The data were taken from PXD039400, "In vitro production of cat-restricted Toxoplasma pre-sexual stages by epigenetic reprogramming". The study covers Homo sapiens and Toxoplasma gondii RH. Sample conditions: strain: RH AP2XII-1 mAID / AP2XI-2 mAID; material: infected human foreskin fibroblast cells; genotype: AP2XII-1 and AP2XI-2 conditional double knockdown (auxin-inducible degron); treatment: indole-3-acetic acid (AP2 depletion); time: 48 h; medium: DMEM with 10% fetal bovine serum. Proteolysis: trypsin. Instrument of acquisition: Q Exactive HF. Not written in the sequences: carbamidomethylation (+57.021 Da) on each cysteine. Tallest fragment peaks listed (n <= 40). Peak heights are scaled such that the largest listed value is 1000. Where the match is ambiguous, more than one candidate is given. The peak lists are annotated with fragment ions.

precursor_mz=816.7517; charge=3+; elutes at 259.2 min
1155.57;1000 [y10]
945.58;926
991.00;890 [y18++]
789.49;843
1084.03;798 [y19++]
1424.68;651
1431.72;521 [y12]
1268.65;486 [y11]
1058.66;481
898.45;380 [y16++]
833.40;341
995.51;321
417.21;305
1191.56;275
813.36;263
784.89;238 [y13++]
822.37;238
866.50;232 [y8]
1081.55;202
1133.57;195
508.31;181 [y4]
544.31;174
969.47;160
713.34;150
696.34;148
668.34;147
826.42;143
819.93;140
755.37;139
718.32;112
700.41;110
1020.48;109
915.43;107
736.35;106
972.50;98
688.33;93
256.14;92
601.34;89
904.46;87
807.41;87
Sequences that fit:
  AIPWGQAGVHYICESTGIFLTK (0.90)
Bonds covered: 9 of 21 | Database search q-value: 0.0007 | Peptide ends: one end was not made by the enzyme